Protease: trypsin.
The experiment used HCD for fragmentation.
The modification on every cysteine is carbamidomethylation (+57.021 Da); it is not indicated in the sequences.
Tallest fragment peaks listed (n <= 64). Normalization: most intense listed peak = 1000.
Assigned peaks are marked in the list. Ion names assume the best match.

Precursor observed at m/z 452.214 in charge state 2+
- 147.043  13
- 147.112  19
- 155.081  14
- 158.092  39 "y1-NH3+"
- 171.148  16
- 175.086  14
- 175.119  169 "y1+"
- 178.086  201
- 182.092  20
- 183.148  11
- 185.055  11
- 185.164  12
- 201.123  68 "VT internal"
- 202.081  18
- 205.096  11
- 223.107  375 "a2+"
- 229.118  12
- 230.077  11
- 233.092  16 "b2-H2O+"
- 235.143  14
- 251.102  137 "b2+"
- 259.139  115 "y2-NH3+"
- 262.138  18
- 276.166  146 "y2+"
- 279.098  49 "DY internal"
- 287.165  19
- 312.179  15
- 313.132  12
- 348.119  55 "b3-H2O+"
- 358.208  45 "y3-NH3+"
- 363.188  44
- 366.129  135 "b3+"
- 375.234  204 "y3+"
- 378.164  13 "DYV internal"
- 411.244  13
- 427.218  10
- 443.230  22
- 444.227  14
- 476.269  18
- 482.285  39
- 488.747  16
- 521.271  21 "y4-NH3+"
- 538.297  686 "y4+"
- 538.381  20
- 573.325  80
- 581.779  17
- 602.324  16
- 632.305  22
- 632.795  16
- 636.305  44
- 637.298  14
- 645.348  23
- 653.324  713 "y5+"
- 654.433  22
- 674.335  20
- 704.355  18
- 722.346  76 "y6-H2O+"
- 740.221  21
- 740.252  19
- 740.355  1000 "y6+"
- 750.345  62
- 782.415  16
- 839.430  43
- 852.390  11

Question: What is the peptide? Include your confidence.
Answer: YSDYVTR
Match probability: 0.99
Likely interfering peptide: NDLVVTGEHGHYAVHR, 4+, precursor 451.73. Ions: b2+ 230.077, y2+ 312.179, y3+ 411.244, y4+ 482.285, y5+ 645.348, y7+ 839.430